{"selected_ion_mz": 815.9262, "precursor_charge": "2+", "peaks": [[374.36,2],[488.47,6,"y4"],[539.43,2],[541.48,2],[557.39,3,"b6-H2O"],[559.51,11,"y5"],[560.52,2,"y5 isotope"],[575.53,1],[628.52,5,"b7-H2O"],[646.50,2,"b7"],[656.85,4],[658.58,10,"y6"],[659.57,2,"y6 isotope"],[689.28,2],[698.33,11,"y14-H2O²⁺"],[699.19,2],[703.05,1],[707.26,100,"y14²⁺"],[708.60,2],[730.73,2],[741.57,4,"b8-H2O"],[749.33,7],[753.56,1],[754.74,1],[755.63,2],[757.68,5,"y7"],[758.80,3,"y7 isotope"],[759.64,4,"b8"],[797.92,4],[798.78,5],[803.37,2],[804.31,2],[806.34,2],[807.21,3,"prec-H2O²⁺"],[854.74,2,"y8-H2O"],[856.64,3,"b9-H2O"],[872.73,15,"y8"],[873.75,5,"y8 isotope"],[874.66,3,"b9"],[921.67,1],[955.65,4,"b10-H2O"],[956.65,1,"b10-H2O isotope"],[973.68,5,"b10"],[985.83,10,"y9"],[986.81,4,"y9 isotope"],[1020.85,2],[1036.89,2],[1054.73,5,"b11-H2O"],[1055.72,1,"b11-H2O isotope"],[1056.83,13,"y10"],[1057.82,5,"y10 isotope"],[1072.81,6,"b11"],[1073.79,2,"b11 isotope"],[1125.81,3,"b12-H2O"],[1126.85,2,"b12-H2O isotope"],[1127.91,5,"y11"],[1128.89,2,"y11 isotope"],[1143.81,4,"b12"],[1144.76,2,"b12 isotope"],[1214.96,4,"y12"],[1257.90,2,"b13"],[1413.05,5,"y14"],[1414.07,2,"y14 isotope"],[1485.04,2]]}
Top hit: SMPTSAALDVVANNLK (99%)
PTMs: none
Chemical formula: C69H119N19O24S
Mass error: -1.1 ppm
Cleavages seen: 11 of 15
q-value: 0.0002
Precursor neutral mass: 1629.838 Da

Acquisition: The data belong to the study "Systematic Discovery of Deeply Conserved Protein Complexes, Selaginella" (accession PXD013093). In terms of species, the sample is from Selaginella moellendorffii. Experimental condition: run type: fraction series; material: green tissue; extract: native protein extract, size exclusion chromatography; fraction: SEC fraction 23. Enzyme: trypsin. Acquisition instrument: Orbitrap Fusion Lumos. Fragment masses are of low resolution, good to about 0.5 m/z.